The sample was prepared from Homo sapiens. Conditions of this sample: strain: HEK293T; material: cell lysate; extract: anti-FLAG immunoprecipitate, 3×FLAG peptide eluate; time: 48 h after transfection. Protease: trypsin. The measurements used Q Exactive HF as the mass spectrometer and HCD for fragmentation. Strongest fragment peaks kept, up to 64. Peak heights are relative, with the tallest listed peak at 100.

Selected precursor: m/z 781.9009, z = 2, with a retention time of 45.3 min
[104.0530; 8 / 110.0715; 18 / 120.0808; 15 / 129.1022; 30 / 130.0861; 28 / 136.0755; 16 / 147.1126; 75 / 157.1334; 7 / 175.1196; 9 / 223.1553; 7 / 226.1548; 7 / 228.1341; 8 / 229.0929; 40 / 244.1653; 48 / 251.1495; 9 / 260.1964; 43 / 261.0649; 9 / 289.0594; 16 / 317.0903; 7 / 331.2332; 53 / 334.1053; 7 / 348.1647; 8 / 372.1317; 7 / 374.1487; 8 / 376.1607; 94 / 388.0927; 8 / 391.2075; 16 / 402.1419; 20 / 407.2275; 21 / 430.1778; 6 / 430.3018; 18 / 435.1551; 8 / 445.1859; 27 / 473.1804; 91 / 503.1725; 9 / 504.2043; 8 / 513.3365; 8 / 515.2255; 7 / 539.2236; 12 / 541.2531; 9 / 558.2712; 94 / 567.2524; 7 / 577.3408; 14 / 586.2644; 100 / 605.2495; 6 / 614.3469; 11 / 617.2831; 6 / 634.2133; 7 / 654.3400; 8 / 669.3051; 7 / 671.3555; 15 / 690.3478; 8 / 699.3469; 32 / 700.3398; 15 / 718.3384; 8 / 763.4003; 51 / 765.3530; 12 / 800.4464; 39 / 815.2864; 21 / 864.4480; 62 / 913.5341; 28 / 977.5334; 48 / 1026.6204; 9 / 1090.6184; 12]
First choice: LAC(triox)HILTGEM(ox)VAIK
P(correct): 85%
Next best: something unlisted (prob. 15%)
PTMs: trioxidation on C3 and oxidation on M10
Formula: C66H115N17O22S2
Theoretical neutral mass: 1561.7844 Da
Intensity explained: 69%
From protein: Maternal embryonic leucine zipper kinase (MELK, Q14680)
Position in protein: 27-40
Organism: Homo sapiens
Measured neutral mass: 1561.787 Da
Residues the ladder does not order: L1-C3, G8-E9
Fragment matches:
147.1126: y1+
260.1964: y2+
331.2332: y3+
430.3018: y4+
577.3408: y5+
763.4003: y7+
864.4480: y8+
977.5334: y9+
1090.6184: y10+
614.3469: y11++
473.1804: b4+
586.2644: b5+
699.3469: b6+
567.2524: b10++
129.1022: y1-H2O+
130.0861: y1-NH3+
513.3365: y5-CH4SO+
800.4464: y8-CH4SO+
913.5341: y9-CH4SO+
1026.6204: y10-CH4SO+
157.1334: a2+
445.1859: a4+
558.2712: a5+
671.3555: a6+
223.1553: internal HI-CO
251.1495: internal HI
261.0649: internal C(triox)H-CO
289.0594: internal C(triox)H
334.1053: internal GEM(ox)
402.1419: internal C(triox)HI
435.1551: internal TGEM(ox)
515.2255: internal C(triox)HIL
104.0530: M immonium
110.0715: H immonium